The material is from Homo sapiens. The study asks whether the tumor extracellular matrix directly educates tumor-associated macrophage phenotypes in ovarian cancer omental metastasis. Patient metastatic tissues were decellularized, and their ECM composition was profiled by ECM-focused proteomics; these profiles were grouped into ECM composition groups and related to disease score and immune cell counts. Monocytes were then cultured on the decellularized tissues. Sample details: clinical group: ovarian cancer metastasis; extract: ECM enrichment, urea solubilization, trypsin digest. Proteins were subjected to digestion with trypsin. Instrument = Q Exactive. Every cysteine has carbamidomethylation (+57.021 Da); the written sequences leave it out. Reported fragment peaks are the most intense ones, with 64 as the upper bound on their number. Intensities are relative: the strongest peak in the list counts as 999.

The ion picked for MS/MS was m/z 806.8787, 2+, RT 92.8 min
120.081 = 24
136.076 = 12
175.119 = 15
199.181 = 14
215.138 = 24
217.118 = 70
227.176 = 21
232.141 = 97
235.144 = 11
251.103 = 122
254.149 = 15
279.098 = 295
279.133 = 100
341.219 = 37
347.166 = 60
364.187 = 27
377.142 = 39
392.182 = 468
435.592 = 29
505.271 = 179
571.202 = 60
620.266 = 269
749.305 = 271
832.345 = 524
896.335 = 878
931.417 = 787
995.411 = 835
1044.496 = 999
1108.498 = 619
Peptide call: DYLLLVM(+15.99)EGTDDGR [99%]
PTMs: oxidation on M7 | Mass error: -1.4 ppm | Share of listed intensity explained: 94% | Cleavages seen: 10 of 13 | Source protein: Adipocyte plasma membrane-associated protein (APMAP, Q9HDC9) | Species: Homo sapiens | Neutral mass: 1611.743 Da | Stretches of unproven order: D1-Y2, G9-D11
Fragment ions:
- Y immonium, 136.076
- y1, 175.119
- int(LL-28), 199.181
- int(LL), 227.176
- y2, 232.141
- a2, 251.103
- b2, 279.098
- y3, 347.166
- a3, 364.187
- b3, 392.182
- b4, 505.271
- y6, 620.266
- y7, 749.305
- y8-64, 832.345
- y8, 896.335
- y9-64, 931.417
- y9, 995.411
- y10-64, 1044.496
- y10, 1108.498